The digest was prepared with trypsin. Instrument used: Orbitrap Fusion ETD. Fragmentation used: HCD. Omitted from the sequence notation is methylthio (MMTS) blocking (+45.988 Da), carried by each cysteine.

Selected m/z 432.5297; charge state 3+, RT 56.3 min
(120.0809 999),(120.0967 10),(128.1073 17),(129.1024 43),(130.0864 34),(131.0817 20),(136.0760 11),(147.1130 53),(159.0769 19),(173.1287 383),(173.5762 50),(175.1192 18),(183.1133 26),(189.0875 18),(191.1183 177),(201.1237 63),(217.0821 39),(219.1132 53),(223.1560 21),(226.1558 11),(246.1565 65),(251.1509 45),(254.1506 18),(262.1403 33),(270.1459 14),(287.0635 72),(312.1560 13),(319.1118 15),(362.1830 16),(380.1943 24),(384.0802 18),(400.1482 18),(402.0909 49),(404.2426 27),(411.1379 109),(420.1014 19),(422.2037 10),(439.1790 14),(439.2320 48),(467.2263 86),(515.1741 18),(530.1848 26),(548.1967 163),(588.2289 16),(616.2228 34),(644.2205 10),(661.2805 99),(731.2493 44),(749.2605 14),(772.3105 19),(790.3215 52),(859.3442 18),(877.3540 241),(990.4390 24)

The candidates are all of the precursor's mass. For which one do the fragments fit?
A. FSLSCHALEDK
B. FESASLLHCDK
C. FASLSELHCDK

Select C (FASLSELHCDK). A count of matched b and y ions gives 2 for A, 5 for B and 10 for C.

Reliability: confident
Ions assigned: 147.1130 (y1 +K) | 262.1403 (y2 +D) | 411.1379 (y3 +C) | 548.1967 (y4 +H) | 661.2805 (y5 +L) | 790.3215 (y6 +E) | 877.3540 (y7 +S) | 439.1790 (y7++) | 990.4390 (y8 +L) | 219.1132 (b2 +FA) | 129.1024 (y1-H2O) | 130.0864 (y1-NH3) | 530.1848 (y4-H2O) | 772.3105 (y6-H2O) | 859.3442 (y7-H2O) | 191.1183 (a2) | 131.0817 (int. AS-CO) | 159.0769 (int. AS) | 173.1287 (int. SL-CO) | 183.1133 (int. SL-H2O) | 189.0875 (int. SE-CO) | 201.1237 (int. SL) | 217.0821 (int. SE) | 223.1560 (int. LH-CO) | 251.1509 (int. LH) | 287.0635 (int. HC) | 362.1830 (int. ELH-H2O) | 380.1943 (int. ELH) | 400.1482 (int. LHC) | 402.0909 (int. HCD) | 467.2263 (int. SELH) | 515.1741 (int. LHCD) | 120.0809 (imm. F)